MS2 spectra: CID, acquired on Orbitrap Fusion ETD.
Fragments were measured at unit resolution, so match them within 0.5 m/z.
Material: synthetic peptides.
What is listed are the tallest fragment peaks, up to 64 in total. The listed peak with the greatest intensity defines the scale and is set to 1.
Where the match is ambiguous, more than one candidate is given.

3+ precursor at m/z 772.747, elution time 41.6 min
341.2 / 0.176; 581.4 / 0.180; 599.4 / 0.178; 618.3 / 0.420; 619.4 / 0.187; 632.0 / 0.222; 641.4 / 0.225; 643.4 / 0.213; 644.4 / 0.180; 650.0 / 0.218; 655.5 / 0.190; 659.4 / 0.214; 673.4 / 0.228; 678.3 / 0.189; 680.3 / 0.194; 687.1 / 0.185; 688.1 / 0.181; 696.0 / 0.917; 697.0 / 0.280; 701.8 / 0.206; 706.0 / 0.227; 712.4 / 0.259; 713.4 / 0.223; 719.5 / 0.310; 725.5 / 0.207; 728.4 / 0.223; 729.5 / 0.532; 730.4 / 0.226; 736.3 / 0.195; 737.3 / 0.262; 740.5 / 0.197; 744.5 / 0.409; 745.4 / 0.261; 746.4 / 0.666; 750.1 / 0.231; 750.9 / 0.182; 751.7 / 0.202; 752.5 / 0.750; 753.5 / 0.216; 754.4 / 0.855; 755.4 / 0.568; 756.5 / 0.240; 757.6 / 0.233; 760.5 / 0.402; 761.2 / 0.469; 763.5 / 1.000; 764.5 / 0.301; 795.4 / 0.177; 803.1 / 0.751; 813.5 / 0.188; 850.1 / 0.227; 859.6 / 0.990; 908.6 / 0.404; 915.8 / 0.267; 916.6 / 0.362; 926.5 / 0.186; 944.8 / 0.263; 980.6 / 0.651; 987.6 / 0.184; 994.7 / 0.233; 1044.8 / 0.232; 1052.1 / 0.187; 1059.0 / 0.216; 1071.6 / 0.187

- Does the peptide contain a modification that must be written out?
  Yes, record carbamidomethylation on C12.

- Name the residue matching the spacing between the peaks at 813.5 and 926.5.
  The residue mass of leucine or isoleucine (L/I) is 113.1, which matches the gap of 113.0.

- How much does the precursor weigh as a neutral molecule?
  Evaluating 3 × (m/z − 1.00728) gives 2315.219 Da.

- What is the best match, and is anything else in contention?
  * AATLEILTLKDC[+57.0215]QIQDSQLR (0.99)

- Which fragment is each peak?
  {"859.6": "y7+ or y14++", "696.0": "y11++", "803.1": "y13++", "752.5": "y12++", "746.4": "y6+", "980.6": "y16++", "729.5": "b13++", "618.3": "y5+", "908.6": "b9-H2O+", "712.4": "b7+", "850.1": "b15++", "728.4": "y6-H2O+", "632.0": "y10++", "813.5": "b8+", "619.4": "y5+ 13C", "1071.6": "b19++", "926.5": "b9+", "987.6": "y8+", "581.4": "b6-H2O+", "599.4": "b6+", "795.4": "b8-H2O+"}